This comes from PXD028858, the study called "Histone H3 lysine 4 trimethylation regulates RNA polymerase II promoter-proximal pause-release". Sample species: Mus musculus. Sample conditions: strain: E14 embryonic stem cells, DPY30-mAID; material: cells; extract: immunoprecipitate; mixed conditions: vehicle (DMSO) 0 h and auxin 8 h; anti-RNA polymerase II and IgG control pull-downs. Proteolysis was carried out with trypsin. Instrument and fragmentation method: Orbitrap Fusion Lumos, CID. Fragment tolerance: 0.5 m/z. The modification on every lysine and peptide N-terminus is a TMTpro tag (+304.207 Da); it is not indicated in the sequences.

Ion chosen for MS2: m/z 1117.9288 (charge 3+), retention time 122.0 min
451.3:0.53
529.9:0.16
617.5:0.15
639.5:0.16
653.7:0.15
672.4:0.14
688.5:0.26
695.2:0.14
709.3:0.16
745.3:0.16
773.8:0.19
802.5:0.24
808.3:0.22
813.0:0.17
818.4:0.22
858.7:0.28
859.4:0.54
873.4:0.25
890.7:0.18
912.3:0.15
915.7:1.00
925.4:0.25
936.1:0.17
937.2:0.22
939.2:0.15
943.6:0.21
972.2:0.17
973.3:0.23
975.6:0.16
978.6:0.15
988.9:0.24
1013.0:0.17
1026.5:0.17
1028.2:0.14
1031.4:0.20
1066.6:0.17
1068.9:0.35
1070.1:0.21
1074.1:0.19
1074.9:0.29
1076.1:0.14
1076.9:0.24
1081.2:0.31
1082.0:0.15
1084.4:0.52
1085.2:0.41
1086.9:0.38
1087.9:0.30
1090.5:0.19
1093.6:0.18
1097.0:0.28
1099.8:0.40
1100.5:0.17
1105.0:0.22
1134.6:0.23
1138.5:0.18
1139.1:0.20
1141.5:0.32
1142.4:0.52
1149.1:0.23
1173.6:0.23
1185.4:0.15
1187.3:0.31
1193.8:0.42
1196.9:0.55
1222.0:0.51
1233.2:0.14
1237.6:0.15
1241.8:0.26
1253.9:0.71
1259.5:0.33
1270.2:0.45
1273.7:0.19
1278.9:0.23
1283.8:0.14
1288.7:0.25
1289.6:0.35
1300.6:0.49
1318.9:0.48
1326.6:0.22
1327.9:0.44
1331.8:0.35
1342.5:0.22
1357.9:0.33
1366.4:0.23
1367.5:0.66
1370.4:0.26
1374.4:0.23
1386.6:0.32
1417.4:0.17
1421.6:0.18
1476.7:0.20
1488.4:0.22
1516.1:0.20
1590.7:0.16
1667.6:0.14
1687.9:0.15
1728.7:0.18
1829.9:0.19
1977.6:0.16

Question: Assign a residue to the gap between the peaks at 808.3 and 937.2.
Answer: The gap equals 128.9 and corresponds to glutamate (E), which has a residue mass of 129.0.

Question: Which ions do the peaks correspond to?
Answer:
b14 2+	915.7
b13 2+	859.4
y1	451.3
y6	1084.4
y6 iso1	1085.2
y7	1141.5
b17-H2O 2+	1097.0
y9 2+	688.5
y8 or b9	1288.7
b15 2+	988.9
b12 2+	802.5
b8	1173.6
b18 2+	1134.6
y11 2+	818.4
y4	808.3
y5	937.2
y16 2+	1090.5
b14	1829.9
b6	975.6

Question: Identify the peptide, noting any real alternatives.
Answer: DSLELLVVDEADLLFSFGFEDELK
Posterior probability: 0.99
Other candidates: none

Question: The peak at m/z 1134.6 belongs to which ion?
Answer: You are looking at b18 2+ at m/z 1134.6, which corresponds to the first 18 residues (DSLELLVVDEADLLFSFG), charge 2+.

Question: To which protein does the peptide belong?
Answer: Probable ATP-dependent RNA helicase DDX56 (Ddx56, Q9D0R4), residues 158 to 181.

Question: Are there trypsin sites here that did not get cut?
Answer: No missed sites.